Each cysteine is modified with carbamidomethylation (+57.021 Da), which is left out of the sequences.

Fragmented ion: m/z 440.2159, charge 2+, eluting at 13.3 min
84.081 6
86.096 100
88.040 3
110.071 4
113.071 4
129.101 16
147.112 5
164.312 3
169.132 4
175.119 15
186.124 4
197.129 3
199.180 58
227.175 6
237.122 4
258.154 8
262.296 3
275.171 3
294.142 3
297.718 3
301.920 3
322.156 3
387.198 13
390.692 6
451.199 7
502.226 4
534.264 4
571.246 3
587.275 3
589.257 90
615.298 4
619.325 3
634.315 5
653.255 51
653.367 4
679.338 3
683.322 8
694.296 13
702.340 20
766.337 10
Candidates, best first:
1) IISDEM[+15.9949]R - 0.99
Calculated mass: 878.4168 Da; Error: +0.5 ppm; Explained intensity: 76%; Species: Toxoplasma gondii
Peaks accounted for: y(1)+ at 175.12; y(2)+ at 322.16; y(3)+ at 451.20; y(5)+ at 653.26; y(6)+ at 766.34; b(2)+ at 227.18; y(2)-CH4SO+ at 258.15; y(3)-CH4SO+ at 387.20; y(4)-CH4SO+ at 502.23; y(5)-CH4SO+ at 589.26; y(6)-CH4SO+ at 702.34; a(2)+ at 199.18; Imm-L/I at 86.10; Imm-D at 88.04

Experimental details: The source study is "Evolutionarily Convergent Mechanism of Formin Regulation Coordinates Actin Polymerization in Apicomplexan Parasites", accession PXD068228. The sample comes from Toxoplasma gondii ME49. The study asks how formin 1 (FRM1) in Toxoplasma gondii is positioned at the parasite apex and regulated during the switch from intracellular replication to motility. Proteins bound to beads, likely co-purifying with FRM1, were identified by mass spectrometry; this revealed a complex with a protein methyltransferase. Experimental condition: strain: ME49; extract: in-gel tryptic digest. Protein digestion was performed with trypsin. MS/MS acquired on Orbitrap Eclipse.